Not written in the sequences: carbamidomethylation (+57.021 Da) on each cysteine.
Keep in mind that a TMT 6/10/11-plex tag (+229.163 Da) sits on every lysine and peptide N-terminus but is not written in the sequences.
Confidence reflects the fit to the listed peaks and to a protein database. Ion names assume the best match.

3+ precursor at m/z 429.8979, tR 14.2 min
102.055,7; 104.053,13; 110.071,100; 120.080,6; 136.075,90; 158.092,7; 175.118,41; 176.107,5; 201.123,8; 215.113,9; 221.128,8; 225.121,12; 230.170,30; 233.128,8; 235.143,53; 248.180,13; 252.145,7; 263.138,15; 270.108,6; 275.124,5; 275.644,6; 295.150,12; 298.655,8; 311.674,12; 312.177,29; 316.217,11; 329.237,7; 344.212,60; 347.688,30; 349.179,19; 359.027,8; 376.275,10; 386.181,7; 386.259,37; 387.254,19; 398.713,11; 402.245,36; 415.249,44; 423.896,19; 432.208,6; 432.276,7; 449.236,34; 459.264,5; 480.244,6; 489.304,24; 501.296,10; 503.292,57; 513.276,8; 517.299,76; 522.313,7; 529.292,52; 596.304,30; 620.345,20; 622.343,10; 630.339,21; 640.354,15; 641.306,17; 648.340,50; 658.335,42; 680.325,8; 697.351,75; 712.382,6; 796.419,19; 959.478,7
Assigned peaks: 104.053 -> M immonium, 110.071 -> H immonium, 158.092 -> y1-NH3, 175.118 -> y1, 215.113 -> y2-NH3, 230.170 -> whole tag, 311.674 -> y6-H2O++, 329.237 -> b1, 386.259 -> b2, 402.245 -> y4, 423.896 -> prec-H2O+++, 489.304 -> a3, 503.292 -> y5, 517.299 -> b3, 620.345 -> a4, 622.343 -> y6-H2O, 640.354 -> y6, 648.340 -> b4
ID: VGMMHTGIGR
ID confidence: secure, 99%
Calculated monoisotopic mass: 1286.6790 Da; Mass error: -5.6 ppm; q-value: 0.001

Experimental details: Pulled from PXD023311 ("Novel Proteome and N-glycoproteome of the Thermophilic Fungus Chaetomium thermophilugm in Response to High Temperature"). The sample is from Thermochaetoides thermophila. The study asks how the thermophilic fungus Chaetomium thermophilum adapts to high temperature. Mycelia grown for 3 days at the minimum, optimum and maximum growth temperatures (30, 50 and 55 °C) were compared by TMT-labelled quantitative proteomics and HILIC-enriched N-glycoproteomics. Proteins were proteolysed with trypsin. The fragmentation method was HCD, and the measurements were made on Q Exactive Plus.